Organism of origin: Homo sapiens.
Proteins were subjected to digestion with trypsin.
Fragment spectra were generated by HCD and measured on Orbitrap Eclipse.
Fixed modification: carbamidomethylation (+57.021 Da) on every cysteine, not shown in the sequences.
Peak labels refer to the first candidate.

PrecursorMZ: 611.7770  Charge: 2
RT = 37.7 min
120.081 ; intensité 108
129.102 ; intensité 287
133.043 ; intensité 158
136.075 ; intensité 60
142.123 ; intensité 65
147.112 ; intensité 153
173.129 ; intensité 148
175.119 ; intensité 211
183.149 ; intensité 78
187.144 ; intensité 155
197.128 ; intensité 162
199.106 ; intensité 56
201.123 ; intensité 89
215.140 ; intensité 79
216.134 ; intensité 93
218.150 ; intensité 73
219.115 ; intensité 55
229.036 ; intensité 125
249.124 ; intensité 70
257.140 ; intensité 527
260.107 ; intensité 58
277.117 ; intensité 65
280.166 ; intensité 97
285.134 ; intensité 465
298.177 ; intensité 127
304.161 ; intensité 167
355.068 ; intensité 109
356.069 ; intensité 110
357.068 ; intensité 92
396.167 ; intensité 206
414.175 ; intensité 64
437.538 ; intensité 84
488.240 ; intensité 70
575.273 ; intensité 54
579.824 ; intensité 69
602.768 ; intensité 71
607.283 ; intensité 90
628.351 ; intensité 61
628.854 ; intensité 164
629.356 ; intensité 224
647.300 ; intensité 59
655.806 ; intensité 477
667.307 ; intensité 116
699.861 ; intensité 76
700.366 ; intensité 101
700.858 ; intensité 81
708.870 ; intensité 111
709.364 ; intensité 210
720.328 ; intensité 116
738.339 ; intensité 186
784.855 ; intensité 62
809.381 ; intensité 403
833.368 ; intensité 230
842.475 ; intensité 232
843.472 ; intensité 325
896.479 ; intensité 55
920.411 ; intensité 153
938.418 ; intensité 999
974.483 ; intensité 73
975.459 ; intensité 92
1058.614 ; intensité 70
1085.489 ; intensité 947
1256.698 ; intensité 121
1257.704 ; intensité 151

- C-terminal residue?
  Arginine, written R.

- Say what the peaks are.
  175.119 y1 | 304.161 y2 | 667.307 y5 | 738.339 y6 | 809.381 y7 | 938.418 y8 | 1085.489 y9 | 285.134 b2 | 414.175 b3 | 720.328 y6-H2O | 920.411 y8-H2O | 396.167 b3-H2O | 257.140 a2 | 602.768 p-H2O²⁺ | 249.124 internal FE-CO | 277.117 internal FE | 120.081 imm F

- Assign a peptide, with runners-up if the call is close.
  HFEAASFEER
Confidence: 0.99

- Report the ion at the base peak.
  m/z 938.418: y8, the last 8 residues (EAASFEER), charge 1+.

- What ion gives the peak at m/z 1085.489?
  The peak at m/z 1085.489 is y9: the last 9 residues (FEAASFEER), charge 1+.